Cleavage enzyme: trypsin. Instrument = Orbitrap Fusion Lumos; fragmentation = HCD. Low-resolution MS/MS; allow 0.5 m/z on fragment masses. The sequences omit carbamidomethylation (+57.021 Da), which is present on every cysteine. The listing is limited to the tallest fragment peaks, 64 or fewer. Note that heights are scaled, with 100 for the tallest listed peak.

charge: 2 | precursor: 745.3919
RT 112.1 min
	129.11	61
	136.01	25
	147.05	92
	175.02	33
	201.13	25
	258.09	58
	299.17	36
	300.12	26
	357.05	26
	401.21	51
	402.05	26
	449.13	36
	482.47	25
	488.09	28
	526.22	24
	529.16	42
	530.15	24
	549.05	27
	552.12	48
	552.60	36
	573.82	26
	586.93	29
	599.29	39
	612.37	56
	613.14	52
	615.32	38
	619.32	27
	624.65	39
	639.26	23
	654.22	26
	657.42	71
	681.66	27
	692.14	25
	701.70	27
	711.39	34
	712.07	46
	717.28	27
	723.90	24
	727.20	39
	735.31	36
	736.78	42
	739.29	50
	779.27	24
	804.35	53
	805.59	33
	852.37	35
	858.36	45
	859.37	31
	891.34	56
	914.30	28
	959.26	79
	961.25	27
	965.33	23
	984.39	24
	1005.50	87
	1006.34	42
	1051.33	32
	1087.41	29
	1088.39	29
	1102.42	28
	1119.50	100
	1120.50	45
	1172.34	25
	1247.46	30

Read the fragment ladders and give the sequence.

From precursor m/z 745.3919 and charge 2+, the neutral mass comes to 1488.769 Da.

The y series is read from the C-terminus and starts from water plus a proton (19.018):
y1 175.02: +156.00 = R
y3 401.21: +226.19 = possibly E + P, or L/I + L/I (order not shown)
y4 529.16: +127.95 = K/Q
y5 657.42: +128.26 = K/Q
y6 804.35: +146.93 = F
y7 891.34: +86.99 = S
y8 1005.50: +114.16 = N
y9 1119.50: +114.00 = N
Taking the last y ion from MH+ leaves 370.28 = residues not identified by this step

b series | from N-terminus | start H+ (1.007):
b 129.11: +128.10 = possibly K/Q, or A + G (order not shown)
b 258.09: +128.98 = E
b 599.29: +341.20 = residues not identified by this step
b 961.25: +361.96 = residues not identified by this step

b 258.09 plus y 1119.50 differs from the neutral mass plus two protons by 113.19 = L/I

That gives <gap 128.10>ELNNSF(K/Q)(K/Q)<gap 226.19>R; these steps do not settle the rest. L stands for leucine or isoleucine, which have the same mass.

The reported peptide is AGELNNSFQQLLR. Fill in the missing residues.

AG accounts for the 128.10 gap (calc. 128.059).
LL accounts for the 226.19 gap (calc. 226.168).
Whole peptide: calculated 1488.768 Da, measured 1488.769.

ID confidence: 0.99
Peak assignments:
* 129.11 = b2
* 175.02 = y1
* 258.09 = b3
* 401.21 = y3
* 529.16 = y4
* 599.29 = b6
* 639.26 = y5-H2O
* 657.42 = y5
* 681.66 = y11(2+)
* 804.35 = y6
* 891.34 = y7
* 961.25 = b9
* 1005.50 = y8
* 1006.34 = y8 13C
* 1102.42 = y9-NH3
* 1119.50 = y9
* 1120.50 = y9 13C